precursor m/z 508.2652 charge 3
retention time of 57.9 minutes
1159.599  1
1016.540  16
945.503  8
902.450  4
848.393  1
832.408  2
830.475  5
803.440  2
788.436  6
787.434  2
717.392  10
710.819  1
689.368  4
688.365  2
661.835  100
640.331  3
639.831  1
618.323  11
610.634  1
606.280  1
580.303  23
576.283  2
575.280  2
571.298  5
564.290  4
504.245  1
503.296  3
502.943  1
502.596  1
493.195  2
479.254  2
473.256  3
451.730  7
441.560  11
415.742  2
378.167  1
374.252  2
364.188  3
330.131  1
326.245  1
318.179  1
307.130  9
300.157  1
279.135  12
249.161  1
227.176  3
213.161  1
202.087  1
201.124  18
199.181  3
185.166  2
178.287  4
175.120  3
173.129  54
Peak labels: 175.12 y1 +R; 374.25 y3 +AK; 503.30 y4 +E; 618.32 y5 +D; 717.39 y6 +V; 830.48 y7 +L; 415.74 y7^2+; 945.50 y8 +D; 473.26 y8^2+; 1016.54 y9 +A; 1159.60 y10 +E(me); 580.30 y10^2+; 661.84 y11^2+ +Y; 441.56 y11^3+; 479.25 y12^3+ +L; 201.12 b2 +SL; 364.19 b3 +Y; 571.30 y10-H2O^2+; 173.13 a2; 185.17 internal LV-CO; 213.16 internal LV; 279.14 internal YE(me)-CO; 300.16 internal ADL; 307.13 internal YE(me); 330.13 internal E(me)AD; 378.17 internal YE(me)A; 493.20 internal YE(me)AD
Call: SLYE(me)ADLVDEAKR
Confidence: 90%
Elemental formula: C66H107N17O24
Precursor mass error: +4.1 ppm
Intensity explained: 83%
Bonds covered: 11 of 12
Source protein: Phosphoglycerate kinase (pgk, Q8XD03)
Residues: 232-244
Stretches of unproven order: A11-K12

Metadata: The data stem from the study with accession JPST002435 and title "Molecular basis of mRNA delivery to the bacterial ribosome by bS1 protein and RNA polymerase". Taxon: Escherichia coli. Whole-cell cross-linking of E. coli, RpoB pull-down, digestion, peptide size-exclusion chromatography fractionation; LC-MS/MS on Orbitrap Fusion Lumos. Peptides were produced with trypsin as the protease. Peptides were fragmented with HCD and the spectra were recorded on Orbitrap Fusion Lumos.